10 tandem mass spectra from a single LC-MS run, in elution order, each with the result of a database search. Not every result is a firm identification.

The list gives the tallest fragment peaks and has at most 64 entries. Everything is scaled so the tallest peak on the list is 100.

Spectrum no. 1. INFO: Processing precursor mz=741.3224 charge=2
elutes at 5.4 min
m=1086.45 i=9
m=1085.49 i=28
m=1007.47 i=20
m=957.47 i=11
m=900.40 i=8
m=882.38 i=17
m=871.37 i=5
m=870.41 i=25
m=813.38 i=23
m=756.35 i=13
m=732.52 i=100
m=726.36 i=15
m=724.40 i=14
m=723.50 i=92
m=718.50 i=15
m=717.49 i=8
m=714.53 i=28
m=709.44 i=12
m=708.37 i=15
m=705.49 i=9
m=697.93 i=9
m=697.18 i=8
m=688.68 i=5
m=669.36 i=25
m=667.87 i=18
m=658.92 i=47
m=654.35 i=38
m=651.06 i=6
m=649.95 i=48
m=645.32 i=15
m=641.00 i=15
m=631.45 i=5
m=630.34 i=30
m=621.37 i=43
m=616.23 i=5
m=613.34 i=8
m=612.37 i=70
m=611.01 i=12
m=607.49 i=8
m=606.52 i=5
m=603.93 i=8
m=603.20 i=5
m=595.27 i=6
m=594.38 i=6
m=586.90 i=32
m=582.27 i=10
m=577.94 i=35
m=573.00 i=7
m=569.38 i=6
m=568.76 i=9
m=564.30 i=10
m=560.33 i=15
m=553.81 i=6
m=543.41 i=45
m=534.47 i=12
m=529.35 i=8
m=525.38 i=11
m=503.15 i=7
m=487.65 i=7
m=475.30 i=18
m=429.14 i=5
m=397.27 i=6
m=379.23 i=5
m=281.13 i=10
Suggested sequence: SSSGRHGSGSGQSSGF
Posterior probability: 0.99
Formula: C57H88N22O25; Intensity explained: 57%; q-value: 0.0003; Measured neutral mass: 1480.630 Da
Peaks accounted for: 397.27: y4, 525.38: y5, 582.27: y6, 726.36: y8, 870.41: y10, 1007.47: y11, 611.01: y13 2+, 654.35: y14 2+, 697.93: y15 2+, 475.30: b5, 612.37: b6, 756.35: b8, 900.40: b10, 957.47: b11, 1085.49: b12, 543.41: b12 2+, 586.90: b13 2+, 630.34: b14 2+, 658.92: b15 2+, 379.23: y4-H2O, 564.30: y6-H2O, 708.37: y8-H2O, 594.38: b6-H2O, 882.38: b10-H2O, 669.36: y7 or b7, 813.38: y9 or b9, 732.52: precursor-H2O 2+, 613.34: b6 isotope, 871.37: y10 isotope, 1086.45: b12 isotope

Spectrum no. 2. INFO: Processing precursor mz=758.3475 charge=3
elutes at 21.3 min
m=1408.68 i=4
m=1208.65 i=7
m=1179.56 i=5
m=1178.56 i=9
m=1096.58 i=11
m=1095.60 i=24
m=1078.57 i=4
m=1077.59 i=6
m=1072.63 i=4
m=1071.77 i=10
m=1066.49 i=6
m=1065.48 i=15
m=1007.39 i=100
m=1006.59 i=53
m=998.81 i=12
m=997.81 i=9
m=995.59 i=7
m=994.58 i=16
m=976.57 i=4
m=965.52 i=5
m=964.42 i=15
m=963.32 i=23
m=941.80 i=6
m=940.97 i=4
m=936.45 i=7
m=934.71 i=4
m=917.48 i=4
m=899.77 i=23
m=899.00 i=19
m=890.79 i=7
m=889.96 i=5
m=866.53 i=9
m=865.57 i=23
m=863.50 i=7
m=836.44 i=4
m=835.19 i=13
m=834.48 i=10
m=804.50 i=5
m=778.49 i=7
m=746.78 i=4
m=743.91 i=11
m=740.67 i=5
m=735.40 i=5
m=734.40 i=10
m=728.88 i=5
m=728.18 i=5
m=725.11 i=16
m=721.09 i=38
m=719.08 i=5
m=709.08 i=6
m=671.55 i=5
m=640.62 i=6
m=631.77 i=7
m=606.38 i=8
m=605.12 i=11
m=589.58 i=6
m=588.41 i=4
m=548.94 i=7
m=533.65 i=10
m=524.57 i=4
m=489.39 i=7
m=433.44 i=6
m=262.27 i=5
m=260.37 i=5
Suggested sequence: TC(cam)SKESNEELTESC(cam)ETKKL
Posterior probability: 0.99
Formula: C90H153N25O39S2; Intensity explained: 63%; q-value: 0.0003; Measured neutral mass: 2272.021 Da
Peaks accounted for: 260.37: y2, 489.39: y4, 778.49: y6, 865.57: y7, 433.44: y7 2+, 994.58: y8, 1095.60: y9, 1208.65: y10, 605.12: y10 2+, 834.48: y14 2+, 899.00: y15 2+, 963.32: y16 2+, 1006.59: y17 2+, 262.27: b2, 606.38: b5, 936.45: b8, 1065.48: b9, 533.65: b9 2+, 1178.56: b10, 1408.68: b12, 1007.39: b17 2+, 1071.77: b18 2+, 976.57: y8-H2O, 889.96: y15-H2O 2+, 588.41: b5-H2O, 725.11: y12-H2O 2+ or y18 3+, 866.53: y7 isotope, 995.59: y8 isotope, 1066.49: b9 isotope, 1096.58: y9 isotope, 1179.56: b10 isotope

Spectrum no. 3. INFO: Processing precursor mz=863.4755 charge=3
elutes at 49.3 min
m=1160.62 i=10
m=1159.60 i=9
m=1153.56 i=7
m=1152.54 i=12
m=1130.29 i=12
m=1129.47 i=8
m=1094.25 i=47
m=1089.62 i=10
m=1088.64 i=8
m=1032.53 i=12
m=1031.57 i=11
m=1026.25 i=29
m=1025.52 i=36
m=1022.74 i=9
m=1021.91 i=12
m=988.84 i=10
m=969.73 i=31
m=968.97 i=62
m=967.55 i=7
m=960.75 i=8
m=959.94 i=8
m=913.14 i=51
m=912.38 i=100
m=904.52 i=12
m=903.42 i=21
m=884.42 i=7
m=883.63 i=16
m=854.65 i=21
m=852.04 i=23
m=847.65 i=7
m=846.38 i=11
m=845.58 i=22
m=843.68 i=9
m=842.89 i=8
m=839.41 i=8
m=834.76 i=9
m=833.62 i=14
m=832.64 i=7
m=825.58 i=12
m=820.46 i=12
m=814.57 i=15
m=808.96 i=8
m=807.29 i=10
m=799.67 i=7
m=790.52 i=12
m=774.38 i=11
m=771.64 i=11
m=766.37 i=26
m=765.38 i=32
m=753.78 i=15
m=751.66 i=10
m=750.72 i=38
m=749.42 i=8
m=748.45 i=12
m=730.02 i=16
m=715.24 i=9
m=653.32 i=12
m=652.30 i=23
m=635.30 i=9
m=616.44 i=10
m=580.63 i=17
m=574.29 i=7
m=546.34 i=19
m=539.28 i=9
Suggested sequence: NSEAHLLPILPKDKKEVEIREE at M+1
Posterior probability: 0.98
Formula: C114H191N31O37; Intensity explained: 41%; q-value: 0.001; Measured neutral mass: 2587.405 Da (M+1 peak)
Peaks accounted for: 546.34: y4, 774.38: y6, 903.42: y7, 1031.57: y8, 1159.60: y9, 750.72: y12 2+, 807.29: y13 2+, 912.38: y15 2+, 968.97: y16 2+, 1025.52: y17 2+, 1129.47: y19 2+, 539.28: b5, 652.30: b6, 765.38: b7, 1088.64: b10, 842.89: b15 2+, 635.30: b6-NH3, 653.32: b6 isotope, 904.52: y7 isotope

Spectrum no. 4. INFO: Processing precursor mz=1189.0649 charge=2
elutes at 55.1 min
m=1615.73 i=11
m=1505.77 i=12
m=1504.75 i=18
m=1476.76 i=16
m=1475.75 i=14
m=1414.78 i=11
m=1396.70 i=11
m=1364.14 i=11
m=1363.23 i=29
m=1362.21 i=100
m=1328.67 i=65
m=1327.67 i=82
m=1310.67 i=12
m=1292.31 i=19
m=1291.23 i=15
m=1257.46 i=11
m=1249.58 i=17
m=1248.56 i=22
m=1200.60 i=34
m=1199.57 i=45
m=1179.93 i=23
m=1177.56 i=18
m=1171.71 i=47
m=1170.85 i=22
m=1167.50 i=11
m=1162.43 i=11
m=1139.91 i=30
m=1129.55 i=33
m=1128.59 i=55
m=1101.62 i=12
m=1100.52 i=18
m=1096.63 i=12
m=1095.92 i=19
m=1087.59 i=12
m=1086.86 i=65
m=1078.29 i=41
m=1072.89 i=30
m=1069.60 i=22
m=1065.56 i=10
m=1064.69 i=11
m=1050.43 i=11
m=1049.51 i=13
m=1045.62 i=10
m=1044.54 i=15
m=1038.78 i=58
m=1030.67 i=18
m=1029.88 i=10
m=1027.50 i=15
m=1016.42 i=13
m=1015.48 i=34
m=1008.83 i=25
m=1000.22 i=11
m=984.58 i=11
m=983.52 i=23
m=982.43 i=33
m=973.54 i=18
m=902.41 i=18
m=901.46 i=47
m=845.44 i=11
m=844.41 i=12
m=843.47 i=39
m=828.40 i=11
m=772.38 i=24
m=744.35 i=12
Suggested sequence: ANDRESVENLAKSSNSGQQGVW at M+1
Posterior probability: 0.99
Formula: C97H154N32O38; Intensity explained: 44%; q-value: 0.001; Measured neutral mass: 2376.115 Da (M+1 peak)
Peaks accounted for: 1049.51: y10, 1177.56: y11, 1248.56: y12, 1475.75: y14, 1038.78: y19 2+, 772.38: b7, 901.46: b8, 1015.48: b9, 1128.59: b10, 1199.57: b11, 1327.67: b12, 1414.78: b13, 1615.73: b15, 1310.67: b12-NH3, 1396.70: b13-H2O, 1100.52: a10, 744.35: a7 or y7-NH3, 902.41: b8 isotope, 1016.42: b9 isotope, 1050.43: y10 isotope, 1129.55: b10 isotope, 1200.60: b11 isotope, 1249.58: y12 isotope, 1328.67: b12 isotope

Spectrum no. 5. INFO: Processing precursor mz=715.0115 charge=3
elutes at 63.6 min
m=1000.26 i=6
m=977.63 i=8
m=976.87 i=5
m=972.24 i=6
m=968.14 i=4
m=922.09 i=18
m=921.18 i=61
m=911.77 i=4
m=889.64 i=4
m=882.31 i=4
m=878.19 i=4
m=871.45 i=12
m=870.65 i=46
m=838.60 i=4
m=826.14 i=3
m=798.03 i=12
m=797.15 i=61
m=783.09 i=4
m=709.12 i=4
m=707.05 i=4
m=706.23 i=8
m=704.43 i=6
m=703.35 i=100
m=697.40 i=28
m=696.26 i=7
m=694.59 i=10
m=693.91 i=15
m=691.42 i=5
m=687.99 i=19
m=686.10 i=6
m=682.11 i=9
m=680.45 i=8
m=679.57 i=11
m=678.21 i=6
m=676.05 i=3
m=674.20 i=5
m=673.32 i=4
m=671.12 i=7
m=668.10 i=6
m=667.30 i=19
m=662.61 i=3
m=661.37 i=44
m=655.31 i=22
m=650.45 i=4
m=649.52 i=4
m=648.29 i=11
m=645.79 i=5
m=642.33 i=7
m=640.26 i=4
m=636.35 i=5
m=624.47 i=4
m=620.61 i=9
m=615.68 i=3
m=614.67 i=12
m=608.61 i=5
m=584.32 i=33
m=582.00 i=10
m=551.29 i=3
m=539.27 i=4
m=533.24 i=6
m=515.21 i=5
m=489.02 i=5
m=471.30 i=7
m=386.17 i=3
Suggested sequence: SGGTTM(ox)YPGIADRMQKEITA
Posterior probability: 0.90
Formula: C89H147N25O32S2; Intensity explained: 35%; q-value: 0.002; Measured neutral mass: 2142.013 Da
Peaks accounted for: 582.00: y10 2+, 797.15: y14 2+, 870.65: y15 2+, 921.18: y16 2+, 614.67: y16 3+, 648.29: y17 3+, 551.29: b6, 584.32: b12 2+, 386.17: b5-H2O, 533.24: b6-H2O, 696.26: b7-H2O, 667.30: y12 2+ or y18 3+

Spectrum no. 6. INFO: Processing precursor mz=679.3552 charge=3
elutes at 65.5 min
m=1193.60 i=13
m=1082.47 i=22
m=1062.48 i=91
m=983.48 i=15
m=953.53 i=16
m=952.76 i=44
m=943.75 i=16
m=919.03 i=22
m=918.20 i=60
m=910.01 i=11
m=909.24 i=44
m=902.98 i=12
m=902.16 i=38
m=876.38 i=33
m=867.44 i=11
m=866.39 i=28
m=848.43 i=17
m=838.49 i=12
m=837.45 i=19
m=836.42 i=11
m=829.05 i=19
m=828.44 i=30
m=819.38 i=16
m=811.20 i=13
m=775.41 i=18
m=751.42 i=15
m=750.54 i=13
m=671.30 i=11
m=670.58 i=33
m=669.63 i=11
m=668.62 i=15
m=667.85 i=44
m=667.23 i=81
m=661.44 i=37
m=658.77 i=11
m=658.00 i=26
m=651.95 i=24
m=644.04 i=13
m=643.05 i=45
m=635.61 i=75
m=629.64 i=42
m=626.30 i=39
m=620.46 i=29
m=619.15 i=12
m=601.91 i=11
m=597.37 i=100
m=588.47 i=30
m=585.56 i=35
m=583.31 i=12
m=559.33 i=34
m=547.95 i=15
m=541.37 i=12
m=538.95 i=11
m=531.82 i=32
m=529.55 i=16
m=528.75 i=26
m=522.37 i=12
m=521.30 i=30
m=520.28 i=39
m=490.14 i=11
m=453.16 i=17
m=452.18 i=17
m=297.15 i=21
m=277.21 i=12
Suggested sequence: TVGNNKTLLDIDNTRM(ox)TL at M+1
Posterior probability: 0.99
Formula: C84H147N25O31S; Intensity explained: 28%; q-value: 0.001; Measured neutral mass: 2035.044 Da (M+1 peak)
Peaks accounted for: 751.42: y6, 866.39: y7, 547.95: y9 2+, 775.41: y13 2+, 918.20: y16 2+, 528.75: b10 2+, 585.56: b11 2+, 643.05: b12 2+, 750.54: b14 2+, 902.16: b16 2+, 601.91: b16 3+, 952.76: b17 2+, 635.61: b17 3+, 848.43: y7-H2O, 828.44: b8 or b15 2+, 867.44: y7 isotope

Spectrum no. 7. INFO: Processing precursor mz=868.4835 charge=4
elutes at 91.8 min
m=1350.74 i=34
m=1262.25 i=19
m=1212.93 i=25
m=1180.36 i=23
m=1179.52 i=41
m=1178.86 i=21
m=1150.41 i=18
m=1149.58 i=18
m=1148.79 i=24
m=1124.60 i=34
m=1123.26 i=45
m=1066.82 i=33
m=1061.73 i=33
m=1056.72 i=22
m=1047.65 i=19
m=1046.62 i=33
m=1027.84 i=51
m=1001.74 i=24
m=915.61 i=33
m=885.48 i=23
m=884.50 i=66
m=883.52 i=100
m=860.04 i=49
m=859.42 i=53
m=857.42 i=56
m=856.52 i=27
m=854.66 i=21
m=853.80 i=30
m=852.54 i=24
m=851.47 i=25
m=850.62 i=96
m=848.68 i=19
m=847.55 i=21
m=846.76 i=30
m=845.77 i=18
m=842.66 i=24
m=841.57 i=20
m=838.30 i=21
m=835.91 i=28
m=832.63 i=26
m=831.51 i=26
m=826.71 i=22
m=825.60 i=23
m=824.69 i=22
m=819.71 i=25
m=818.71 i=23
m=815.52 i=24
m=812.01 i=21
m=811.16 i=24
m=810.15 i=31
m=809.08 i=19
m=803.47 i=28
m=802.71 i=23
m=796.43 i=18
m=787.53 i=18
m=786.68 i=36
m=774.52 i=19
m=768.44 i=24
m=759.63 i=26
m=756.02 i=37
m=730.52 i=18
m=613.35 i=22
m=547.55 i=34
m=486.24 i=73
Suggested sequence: AREGAKVIATDINESKLQELEKYPGIQTRVL at M+1
Posterior probability: 0.90
Formula: C152H257N43O49; Intensity explained: 30%; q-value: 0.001; Measured neutral mass: 3469.905 Da (M+1 peak)
Peaks accounted for: 786.68: y7, 883.52: y8, 1046.62: y9, 1001.74: y17 2+, 1123.26: y19 2+, 1179.52: y20 2+, 613.35: b6, 825.60: b8, 842.66: b16 2+, 1027.84: b19 2+, 1148.79: b21 2+, 1212.93: b22 2+, 809.08: b22 3+, 768.44: y7-H2O, 787.53: y7 isotope, 884.50: y8 isotope, 1047.65: y9 isotope

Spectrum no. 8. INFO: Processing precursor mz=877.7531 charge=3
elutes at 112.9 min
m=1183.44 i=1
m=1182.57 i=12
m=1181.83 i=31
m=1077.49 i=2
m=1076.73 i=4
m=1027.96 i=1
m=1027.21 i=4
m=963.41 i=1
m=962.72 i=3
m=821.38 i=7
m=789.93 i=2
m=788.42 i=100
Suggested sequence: GLVPIVEPEVIPDGDHDLEHC(cam)QY
Posterior probability: 0.60
Measured neutral mass: 2630.237 Da
Peaks accounted for: 962.72: y16 2+, 1027.21: y17 2+, 1076.73: y18 2+, 1181.83: y20 2+, 788.42: y20 3+, 821.38: y21 3+

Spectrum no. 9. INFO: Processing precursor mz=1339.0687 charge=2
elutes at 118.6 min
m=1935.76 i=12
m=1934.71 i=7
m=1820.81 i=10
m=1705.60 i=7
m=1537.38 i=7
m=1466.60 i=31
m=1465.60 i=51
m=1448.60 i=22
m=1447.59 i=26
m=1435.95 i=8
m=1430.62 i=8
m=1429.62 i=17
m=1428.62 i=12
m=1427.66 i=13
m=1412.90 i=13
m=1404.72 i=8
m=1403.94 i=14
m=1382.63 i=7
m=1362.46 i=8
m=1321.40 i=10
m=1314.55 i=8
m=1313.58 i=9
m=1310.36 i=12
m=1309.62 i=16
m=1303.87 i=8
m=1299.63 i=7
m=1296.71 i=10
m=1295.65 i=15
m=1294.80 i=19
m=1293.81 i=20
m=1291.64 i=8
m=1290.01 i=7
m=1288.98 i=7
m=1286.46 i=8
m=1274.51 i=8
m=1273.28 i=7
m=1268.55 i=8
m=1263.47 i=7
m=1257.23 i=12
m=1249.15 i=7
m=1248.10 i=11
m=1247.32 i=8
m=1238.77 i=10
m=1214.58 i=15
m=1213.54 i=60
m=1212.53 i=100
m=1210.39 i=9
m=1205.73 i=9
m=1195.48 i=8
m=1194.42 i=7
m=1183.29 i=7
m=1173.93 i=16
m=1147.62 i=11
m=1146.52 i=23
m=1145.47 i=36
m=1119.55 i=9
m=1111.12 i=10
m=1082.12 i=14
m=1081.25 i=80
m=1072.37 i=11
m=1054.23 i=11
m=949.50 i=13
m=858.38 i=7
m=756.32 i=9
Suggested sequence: ESNGQPEN(deam)N(deam)YKTTPPMLDSDGSFF
Posterior probability: 0.40
Alternative assignments: ESN(deam)GQPENN(deam)YKTTPPMLDSDGSFF 0.25; ESN(deam)GQPEN(deam)NYKTTPPMLDSDGSFF 0.15; ESNGQ(deam)PENN(deam)YKTTPPMLDSDGSFF 0.05
Positional isomers that this scan does not fully resolve.
Measured neutral mass: 2676.123 Da
Peaks accounted for for the first candidate: 1212.53: y11, 1313.58: y12, 1705.60: y15, 1820.81: y16, 1935.76: y17, 1081.25: y19 2+, 1145.47: y20 2+, 1274.51: y23 2+, 1263.47: b11, 1465.60: b13, 1111.12: b20 2+, 756.32: y7-H2O, 1194.42: y11-H2O, 1195.48: y11-NH3, 1447.59: b13-H2O, 1173.93: y21 2+ or b22-H2O 2+, 1213.54: y11 isotope, 1314.55: y12 isotope, 1466.60: b13 isotope

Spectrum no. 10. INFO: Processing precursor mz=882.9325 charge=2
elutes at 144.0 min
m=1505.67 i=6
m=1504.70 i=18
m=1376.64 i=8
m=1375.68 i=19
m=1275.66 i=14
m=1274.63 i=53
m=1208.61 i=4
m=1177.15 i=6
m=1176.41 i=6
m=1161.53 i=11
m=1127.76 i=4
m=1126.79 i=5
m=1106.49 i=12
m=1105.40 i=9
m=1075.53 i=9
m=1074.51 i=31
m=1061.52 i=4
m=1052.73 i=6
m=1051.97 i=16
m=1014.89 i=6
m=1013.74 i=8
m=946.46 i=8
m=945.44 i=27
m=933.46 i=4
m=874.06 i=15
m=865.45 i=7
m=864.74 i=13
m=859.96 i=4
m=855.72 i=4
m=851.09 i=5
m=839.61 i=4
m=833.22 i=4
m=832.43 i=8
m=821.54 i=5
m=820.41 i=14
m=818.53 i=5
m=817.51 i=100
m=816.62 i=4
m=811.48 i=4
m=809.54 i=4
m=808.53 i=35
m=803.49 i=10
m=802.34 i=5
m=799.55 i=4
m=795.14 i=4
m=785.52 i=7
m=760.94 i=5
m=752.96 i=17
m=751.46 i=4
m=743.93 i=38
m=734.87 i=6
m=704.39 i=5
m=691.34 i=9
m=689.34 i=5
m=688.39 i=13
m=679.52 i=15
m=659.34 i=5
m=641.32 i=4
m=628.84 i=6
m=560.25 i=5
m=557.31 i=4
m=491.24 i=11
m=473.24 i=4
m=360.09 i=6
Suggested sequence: KADLEM(ox)QIESLTEEL
Posterior probability: 0.99
Formula: C74H125N17O30S; Intensity explained: 71%; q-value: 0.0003; Measured neutral mass: 1763.850 Da
Peaks accounted for: 491.24: y4, 691.34: y6, 820.41: y7, 933.46: y8, 1061.52: y9, 1208.61: y10, 557.31: b5, 704.39: b6, 832.43: b7, 945.44: b8, 1074.51: b9, 1161.53: b10, 1274.63: b11, 1375.68: b12, 688.39: b12 2+, 1504.70: b13, 752.96: b13 2+, 817.51: b14 2+, 802.34: y7-H2O, 679.52: b12-H2O 2+, 743.93: b13-H2O 2+, 808.53: b14-H2O 2+, 874.06: precursor-H2O 2+, 821.54: y7 isotope, 946.46: b8 isotope, 1075.53: b9 isotope, 1275.66: b11 isotope, 1376.64: b12 isotope, 1505.67: b13 isotope

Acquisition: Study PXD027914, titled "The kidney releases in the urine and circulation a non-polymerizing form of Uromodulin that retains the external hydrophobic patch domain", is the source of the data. Species sampled: Homo sapiens. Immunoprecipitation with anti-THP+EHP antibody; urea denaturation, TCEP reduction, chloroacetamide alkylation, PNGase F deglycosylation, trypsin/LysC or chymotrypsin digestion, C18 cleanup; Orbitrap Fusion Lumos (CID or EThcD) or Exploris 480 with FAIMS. Recorded for this sample: method: Orbitrap Fusion Lumos, chymotrypsin digest, CID. Proteins were proteolysed with chymotrypsin. The fragmentation method was CID. Fragments were measured at unit resolution, so match them within 0.5 m/z.